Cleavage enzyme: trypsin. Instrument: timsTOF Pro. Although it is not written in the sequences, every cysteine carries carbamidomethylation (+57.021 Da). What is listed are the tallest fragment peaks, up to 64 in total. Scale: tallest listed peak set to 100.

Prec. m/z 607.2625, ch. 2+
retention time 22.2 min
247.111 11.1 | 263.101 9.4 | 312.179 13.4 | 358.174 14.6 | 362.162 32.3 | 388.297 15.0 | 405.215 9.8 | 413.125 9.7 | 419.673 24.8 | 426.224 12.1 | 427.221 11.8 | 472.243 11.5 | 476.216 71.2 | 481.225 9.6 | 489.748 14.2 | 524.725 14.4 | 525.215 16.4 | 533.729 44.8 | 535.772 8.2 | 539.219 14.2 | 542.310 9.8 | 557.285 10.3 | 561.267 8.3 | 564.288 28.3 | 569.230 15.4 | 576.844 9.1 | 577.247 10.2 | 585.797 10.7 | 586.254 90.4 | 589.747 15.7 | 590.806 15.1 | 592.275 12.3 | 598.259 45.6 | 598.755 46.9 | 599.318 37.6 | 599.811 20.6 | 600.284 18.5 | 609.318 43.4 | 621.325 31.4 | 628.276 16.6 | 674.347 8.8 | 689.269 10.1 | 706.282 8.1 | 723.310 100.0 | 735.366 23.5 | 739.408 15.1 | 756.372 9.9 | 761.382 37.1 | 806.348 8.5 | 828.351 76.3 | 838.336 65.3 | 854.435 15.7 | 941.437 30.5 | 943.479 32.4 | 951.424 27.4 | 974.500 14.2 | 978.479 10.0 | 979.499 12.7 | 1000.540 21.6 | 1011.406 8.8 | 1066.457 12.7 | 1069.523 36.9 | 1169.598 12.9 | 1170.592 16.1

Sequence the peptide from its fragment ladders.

Precursor m/z 607.2625, charge 2+, neutral mass 1212.510 Da.

The y-ion series, read from the C-terminus, with a start of 19.018 (water plus a proton):
y2 312.179: +293.161 = a gap consistent with H + R
y3 426.224: +114.045 = N
y4 586.254: +160.030 = C(+57.02)
y5 723.310: +137.056 = H
y6 838.336: +115.026 = D
y7 951.424: +113.088 = L/I
y8 1066.457: +115.033 = D
Delta mass, final y ion to intact peptide (MH+): 147.06 = F

The b ladder begins at 1.007 (a proton) and is read from the N-terminus:
b2 263.101: +262.094 = a gap consistent with D + F, or M + M
b ion 628.276: +365.175 = residues left unassigned

The steps fix FDLDHCN<293.161>, where a mass stands for residues that they leave open. L stands for leucine or isoleucine, which have the same mass.

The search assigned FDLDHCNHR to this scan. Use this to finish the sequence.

- HR: calculated 293.160, observed 293.161
The whole peptide comes to 1212.509 Da, against 1212.510 measured.

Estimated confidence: 99%
What each peak is:
723.31: y5
586.25: y4
476.22: y7++
838.34: y6
598.76: precursor-NH3++
598.26: precursor-H2O++
533.73: y8++
362.16: y5++
951.42: y7
419.67: y6++
600.28: a5
628.28: b5
525.22: y8-NH3++
569.23: y4-NH3
358.17: b3-H2O
524.73: y8-H2O++
312.18: y2
1066.46: y8
426.22: y3
413.13: int. DHC
263.10: b2
706.28: y5-NH3